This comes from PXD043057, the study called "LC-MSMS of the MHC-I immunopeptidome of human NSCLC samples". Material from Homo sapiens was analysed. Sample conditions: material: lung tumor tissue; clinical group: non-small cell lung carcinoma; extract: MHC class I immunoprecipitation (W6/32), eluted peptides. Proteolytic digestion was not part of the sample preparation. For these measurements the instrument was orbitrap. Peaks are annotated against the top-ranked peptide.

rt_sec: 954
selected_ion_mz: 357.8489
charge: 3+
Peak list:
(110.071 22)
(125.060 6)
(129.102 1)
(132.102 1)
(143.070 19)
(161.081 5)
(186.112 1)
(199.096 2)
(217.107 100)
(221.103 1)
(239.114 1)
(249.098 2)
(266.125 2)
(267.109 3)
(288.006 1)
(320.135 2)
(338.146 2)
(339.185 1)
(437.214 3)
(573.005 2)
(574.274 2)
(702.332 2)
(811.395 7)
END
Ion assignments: immonium H (110.071), y1 (132.102), a2 (239.114), b2-H2O (249.098), b2 (267.109), b3-H2O (320.135), b3 (338.146), b4 (437.214), b5 (574.274), b6 (702.332)
Possible peptides:
1. HEAVHQHTL | 99%
Molecular formula: C46H70N16O14; Monoisotopic mass: 1070.5257 Da; Precursor error: -0.8 ppm; Matched intensity: 21%; Source protein: Protocadherin Fat 1 (FAT1, Q14517); Species: Homo sapiens; Observed mass: 1070.525 Da